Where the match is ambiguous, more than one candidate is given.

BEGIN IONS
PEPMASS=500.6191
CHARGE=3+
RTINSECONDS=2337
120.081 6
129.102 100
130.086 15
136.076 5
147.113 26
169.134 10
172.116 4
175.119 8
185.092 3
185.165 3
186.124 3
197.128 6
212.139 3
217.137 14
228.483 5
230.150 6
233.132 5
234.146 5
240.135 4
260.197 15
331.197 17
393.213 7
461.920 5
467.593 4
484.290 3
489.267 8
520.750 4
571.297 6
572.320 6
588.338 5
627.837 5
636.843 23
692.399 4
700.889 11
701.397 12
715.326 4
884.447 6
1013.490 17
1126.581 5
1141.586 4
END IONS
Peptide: VKEDQIRELELK, high, 90%
Backbone bonds with an ion: 5 of 11
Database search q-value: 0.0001
Protein's organism: Homo sapiens
Measured neutral mass: 1498.835 Da
Order not shown by the fragments: D4-E10
Fragment matches: y(1)-H2O = 129.102, y(1) = 147.113, y(10)(2+) = 636.843, y(2) = 260.197, y(1)-NH3 = 130.086, y(11)(2+)+i = 701.397, y(11)(2+) = 700.889, y(9)(2+) = 572.320, y(10)-H2O(2+) = 627.837, y(11)(3+) = 467.593
Looks chimeric with: TKYPTQSGKPPLLVSAPSK/4 at m/z 500.54, with b(2) = 230.150, y(2) = 234.146, y(3) = 331.197, b(3) = 393.213, y(5) = 489.267, y(6) = 588.338

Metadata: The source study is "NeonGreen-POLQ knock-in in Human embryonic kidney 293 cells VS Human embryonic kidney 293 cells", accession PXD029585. The sample is from Homo sapiens. Conditions of this sample: strain: HEK-293T; material: nuclear extract; extract: mNeonGreen-Trap immunoprecipitation. The protease here was trypsin. Instrument: Orbitrap Exploris 480; fragmentation: HCD.